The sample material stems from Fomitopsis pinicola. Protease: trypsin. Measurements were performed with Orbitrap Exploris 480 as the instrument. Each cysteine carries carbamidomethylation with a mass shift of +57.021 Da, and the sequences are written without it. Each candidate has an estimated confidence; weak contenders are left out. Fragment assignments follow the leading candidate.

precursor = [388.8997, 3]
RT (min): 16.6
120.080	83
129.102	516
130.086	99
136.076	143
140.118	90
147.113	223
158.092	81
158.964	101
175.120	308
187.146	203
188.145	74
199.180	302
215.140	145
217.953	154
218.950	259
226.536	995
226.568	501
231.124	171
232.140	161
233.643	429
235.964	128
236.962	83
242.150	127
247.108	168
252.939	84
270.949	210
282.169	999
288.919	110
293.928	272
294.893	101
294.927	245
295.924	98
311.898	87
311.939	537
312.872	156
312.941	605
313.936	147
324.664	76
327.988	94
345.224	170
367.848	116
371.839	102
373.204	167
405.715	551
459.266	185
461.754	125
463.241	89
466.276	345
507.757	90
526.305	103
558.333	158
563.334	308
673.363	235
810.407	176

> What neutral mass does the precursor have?
Take the m/z, subtract 1.00728, multiply what remains by 3, and you get 1163.677 Da.

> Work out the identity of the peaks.
175.120 → y(1)
232.140 → y(2)
345.224 → y(3)
459.266 → y(4)
558.333 → y(5)
673.363 → y(6)
810.407 → y(7)
405.715 → y(7)^2
526.305 → y(9)^2
158.092 → y(1)-17
199.180 → a(2)

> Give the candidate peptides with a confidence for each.
1. LIKHDVNLGR (confidence 99%)

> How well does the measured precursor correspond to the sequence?
Expected m/z 388.8998; deviation -0.2 ppm.

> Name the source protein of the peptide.
PROCN-domain-containing protein (DAEQUDRAFT_769279, A0A165LWR8, Daedalea quercina), residues 1174 to 1183; the same sequence is also encoded elsewhere (other genes: 1).

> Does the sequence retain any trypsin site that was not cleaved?
1 missed, following K3.

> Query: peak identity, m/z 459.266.
Peak at m/z 459.266, assigned y(4): the last 4 residues (NLGR), charge 1+.